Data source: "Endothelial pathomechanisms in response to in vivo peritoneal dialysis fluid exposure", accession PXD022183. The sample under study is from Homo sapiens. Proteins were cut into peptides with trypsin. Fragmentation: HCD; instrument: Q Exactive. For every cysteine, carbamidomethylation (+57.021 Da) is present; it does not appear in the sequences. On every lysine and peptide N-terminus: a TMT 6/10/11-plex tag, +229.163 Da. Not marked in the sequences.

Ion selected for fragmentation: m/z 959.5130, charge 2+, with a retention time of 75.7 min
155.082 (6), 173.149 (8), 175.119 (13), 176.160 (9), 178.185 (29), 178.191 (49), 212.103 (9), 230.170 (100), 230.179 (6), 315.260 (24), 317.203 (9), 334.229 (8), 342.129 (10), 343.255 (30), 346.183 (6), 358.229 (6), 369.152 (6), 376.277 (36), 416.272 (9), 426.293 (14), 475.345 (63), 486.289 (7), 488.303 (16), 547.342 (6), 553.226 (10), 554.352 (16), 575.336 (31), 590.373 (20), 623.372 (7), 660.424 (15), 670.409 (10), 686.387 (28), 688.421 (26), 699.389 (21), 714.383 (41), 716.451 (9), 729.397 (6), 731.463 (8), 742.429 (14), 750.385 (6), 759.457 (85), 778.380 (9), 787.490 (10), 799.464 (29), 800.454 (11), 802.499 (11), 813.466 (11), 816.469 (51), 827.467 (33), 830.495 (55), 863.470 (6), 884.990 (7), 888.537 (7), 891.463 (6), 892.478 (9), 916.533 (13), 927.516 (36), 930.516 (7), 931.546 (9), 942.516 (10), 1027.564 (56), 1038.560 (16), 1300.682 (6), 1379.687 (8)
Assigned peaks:
376.277,y1 +K
475.345,y2 +V
590.373,y3 +D
816.469,y5 +PE
930.516,y6 +N
1027.564,y7 +P
1300.682,y9 +CL
343.255,b1 +L
778.380,b4 +M[Oxidation]QC
891.463,b5 +L
426.293,b2-CH4SO
554.352,b3-CH4SO
714.383,b4-CH4SO
827.467,b5-CH4SO
1038.560,b7-CH4SO
1379.687,b10-CH4SO
315.260,a1
750.385,a4
863.470,a5
927.516,precursor-CH4SO++
342.129,int. PED
553.226,int. PNPED
230.170,intact tag
Plausible peptides:
#1 LM[Oxidation]QCLPNPEDVK (99%)
PTMs: oxidation on M2 | Precursor error: +0.5 ppm | Cleavages seen: 9 of 11 | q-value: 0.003 | From protein: C4b-binding protein alpha chain (C4BPA, P04003) | Protein's organism: Homo sapiens | Order taken from the database: M2-Q3, P8-E9